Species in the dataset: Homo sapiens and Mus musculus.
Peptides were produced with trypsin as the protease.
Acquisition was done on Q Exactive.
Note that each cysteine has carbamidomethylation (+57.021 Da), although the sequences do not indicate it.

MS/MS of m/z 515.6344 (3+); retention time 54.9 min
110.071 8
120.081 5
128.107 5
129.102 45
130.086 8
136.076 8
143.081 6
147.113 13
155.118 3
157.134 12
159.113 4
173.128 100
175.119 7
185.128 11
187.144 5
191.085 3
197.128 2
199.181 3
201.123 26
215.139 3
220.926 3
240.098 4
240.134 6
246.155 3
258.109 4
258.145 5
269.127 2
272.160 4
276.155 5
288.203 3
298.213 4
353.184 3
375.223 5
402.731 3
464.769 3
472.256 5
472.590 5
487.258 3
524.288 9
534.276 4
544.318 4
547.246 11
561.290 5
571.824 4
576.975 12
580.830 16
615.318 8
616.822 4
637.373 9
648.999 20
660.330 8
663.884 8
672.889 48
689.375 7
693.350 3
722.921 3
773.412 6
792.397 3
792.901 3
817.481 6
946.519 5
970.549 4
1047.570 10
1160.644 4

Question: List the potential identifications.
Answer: TVALLTEKKADVEK
Posterior probability: 99%

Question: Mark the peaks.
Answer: y1 at 147.11; y2 at 276.16; y3 at 375.22; y5 at 561.29; y7 at 817.48; y8 at 946.52; y9 at 1047.57; y9^2+ at 524.29; y10 at 1160.64; y10^2+ at 580.83; y11^2+ at 637.37; y12^2+ at 672.89; b2 at 201.12; b3 at 272.16; y1-18 at 129.10; y1-17 at 130.09; y2-18 at 258.15; y10-18^2+ at 571.82; y12-18^2+ at 663.88; a2 at 173.13; internal AL-28 at 157.13; internal AL at 185.13; internal LT-28 at 187.14; internal LT-18 at 197.13; internal LT at 215.14; internal ALL at 298.21

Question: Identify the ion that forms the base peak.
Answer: m/z: 173.128 | Ion: a2 | Description: the first 2 residues (TV), charge 1+, minus CO

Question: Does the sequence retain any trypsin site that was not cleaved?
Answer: Yes: after K8 and K9 (2 in all).

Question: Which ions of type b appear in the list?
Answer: b2 and b3.

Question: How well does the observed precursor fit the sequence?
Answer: The theoretical value, m/z 515.6347, yields a relative error of -0.5 ppm.